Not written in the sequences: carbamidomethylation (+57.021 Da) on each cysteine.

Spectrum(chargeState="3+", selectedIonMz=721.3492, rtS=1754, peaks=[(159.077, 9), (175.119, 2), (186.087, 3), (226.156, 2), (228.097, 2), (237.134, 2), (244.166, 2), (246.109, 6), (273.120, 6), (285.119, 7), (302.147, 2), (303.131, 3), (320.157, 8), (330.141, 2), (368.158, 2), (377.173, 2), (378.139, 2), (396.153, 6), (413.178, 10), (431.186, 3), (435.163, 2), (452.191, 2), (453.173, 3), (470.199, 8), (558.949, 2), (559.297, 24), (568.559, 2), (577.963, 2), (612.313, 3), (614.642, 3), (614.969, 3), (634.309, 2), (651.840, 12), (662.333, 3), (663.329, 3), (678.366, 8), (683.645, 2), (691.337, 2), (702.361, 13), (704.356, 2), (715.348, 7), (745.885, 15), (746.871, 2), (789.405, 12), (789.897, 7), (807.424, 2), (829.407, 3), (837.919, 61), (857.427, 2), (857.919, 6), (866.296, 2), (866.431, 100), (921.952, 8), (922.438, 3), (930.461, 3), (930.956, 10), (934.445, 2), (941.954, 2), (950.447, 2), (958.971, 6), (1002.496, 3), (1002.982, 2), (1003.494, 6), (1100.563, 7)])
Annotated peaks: 175.119 [y1], 559.297 [y11²⁺], 651.840 [y13²⁺], 702.361 [y14²⁺], 745.885 [y15²⁺], 837.919 [y17²⁺], 866.431 [y18²⁺], 930.461 [y19²⁺], 958.971 [y20²⁺], 1002.496 [y21²⁺], 159.077 [b2], 246.109 [b3], 303.131 [b4], 431.186 [b5], 1100.563 [y11-NH3], 829.407 [y17-NH3²⁺], 857.427 [y18-H2O²⁺], 857.919 [y18-NH3²⁺], 921.952 [y19-NH3²⁺], 228.097 [b3-H2O], 285.119 [b4-H2O], 413.178 [b5-H2O], 470.199 [b6-H2O], 715.348 [prec-H2O³⁺], 186.087 [int. GQ], 273.120 [int. SGQ], 330.141 [int. GSGQ]
First choice: TGSGQGPSSTGQPGRGFQSGVGR
Certainty: 99%
Mods: none | Calculated mass: 2161.0261 Da | Mass error: -0.1 ppm | Intensity explained: 72% | Backbone bonds with an ion: 10 of 22 | Source protein: Protein AHNAK2 (AHNAK2, Q8IVF2) | Organism: Homo sapiens

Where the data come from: Taxonomy: Homo sapiens. Sample conditions: strain: U2OS; treatment: hydroxyurea; time: 24 h; extract: His10-SUMO-2 conjugate purification (denaturing). Digestion protease: trypsin. Peptide fragmentation: HCD.